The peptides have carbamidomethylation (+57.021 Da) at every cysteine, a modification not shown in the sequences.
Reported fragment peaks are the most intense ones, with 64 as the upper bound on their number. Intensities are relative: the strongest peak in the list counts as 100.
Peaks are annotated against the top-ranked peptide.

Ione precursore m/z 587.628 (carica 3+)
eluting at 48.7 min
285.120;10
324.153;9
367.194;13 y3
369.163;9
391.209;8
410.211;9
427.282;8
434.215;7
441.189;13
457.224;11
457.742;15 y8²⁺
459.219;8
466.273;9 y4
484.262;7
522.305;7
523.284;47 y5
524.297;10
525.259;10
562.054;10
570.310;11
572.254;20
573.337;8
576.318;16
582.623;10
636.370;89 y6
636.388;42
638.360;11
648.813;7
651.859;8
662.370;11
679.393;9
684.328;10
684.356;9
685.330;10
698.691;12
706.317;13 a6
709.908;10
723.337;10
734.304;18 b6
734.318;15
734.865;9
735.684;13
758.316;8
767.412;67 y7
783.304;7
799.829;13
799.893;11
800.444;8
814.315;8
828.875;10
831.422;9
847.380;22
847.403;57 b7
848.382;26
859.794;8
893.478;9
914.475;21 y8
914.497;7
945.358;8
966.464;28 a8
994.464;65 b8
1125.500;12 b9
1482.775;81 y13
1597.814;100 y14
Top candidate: YDN(deam)RPSLFMLGVGYK - probable, 90%
Bond coverage: 9 of 14; Observed mass: 1759.862 Da; Stretches of unproven order: N3-S6, G13-K15

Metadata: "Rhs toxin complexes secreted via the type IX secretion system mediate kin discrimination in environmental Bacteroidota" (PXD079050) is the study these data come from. organism=Chryseobacterium nematophagum. Overnight culture supernatants were filtered and proteins precipitated with TCA, then digested with trypsin by FASP. Peptides were run by nanoLC on a C18 Aurora column coupled to a timsTOF HT in DDA-PASEF mode. Sample conditions: material: culture supernatant (secreted proteins); genotype: wild type; time: overnight culture; extract: TCA precipitation. Digested with trypsin. The peptides were measured on timsTOF HT.